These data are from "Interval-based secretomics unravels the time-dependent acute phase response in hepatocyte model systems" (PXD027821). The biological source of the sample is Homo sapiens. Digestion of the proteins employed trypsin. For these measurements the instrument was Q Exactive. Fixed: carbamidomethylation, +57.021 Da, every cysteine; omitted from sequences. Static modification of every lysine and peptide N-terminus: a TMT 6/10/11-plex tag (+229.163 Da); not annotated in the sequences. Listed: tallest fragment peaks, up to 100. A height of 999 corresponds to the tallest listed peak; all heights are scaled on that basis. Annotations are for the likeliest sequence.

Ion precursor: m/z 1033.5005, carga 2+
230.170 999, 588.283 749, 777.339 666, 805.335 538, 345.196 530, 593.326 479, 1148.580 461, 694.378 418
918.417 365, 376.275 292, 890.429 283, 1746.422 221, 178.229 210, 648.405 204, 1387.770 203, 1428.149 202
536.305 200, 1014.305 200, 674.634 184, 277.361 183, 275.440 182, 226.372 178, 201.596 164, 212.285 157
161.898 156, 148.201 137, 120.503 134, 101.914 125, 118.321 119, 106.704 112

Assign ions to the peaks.
376.28: y1 +K
536.31: y2 +C
593.33: y3 +G
694.38: y4 +T
1148.58: y8
345.20: b1 +D
588.28: b3 +QD
805.34: b5 +GC
918.42: b6 +L
777.34: a5
890.43: a6
230.17: whole tag

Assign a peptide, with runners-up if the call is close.
DQDGCLPEEVTGCK 99%

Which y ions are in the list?
y1, y2, y3, y4 and y8.